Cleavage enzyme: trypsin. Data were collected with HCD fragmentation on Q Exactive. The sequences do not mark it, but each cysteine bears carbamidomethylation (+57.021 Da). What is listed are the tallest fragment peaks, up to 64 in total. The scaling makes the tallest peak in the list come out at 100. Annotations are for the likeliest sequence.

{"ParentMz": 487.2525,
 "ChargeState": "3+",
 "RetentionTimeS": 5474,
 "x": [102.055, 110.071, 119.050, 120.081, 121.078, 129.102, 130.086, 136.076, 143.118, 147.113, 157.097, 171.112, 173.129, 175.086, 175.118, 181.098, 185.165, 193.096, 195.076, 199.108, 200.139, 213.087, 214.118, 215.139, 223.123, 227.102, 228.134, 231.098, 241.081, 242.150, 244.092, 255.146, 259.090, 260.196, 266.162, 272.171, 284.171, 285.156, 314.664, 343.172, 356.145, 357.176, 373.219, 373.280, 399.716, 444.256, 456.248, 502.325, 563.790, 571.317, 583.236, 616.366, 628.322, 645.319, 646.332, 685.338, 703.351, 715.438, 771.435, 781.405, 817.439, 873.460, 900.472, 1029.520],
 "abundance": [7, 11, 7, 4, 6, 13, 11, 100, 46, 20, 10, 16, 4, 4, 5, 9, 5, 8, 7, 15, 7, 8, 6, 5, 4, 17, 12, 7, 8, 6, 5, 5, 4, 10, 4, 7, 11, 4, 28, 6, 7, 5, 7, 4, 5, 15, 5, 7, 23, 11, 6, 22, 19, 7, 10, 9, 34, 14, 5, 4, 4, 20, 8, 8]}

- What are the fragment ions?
  147.113	y1
284.171	y2
571.317	y5
771.435	y7
900.472	y8
1029.520	y9
563.790	y10(2+)
645.319	y11(2+)
171.112	b2
129.102	y1-18
130.086	y1-17
266.162	y2-18
143.118	a2
356.145	int(PEE)
102.055	immonium E
110.071	immonium H
136.076	immonium Y

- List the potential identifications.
  GLYPEESISTVHK
Confidence in the match: near certain

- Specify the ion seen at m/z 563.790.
  At m/z 563.790: y10(2+), corresponding to the last 10 residues (PEESISTVHK), charge 2+.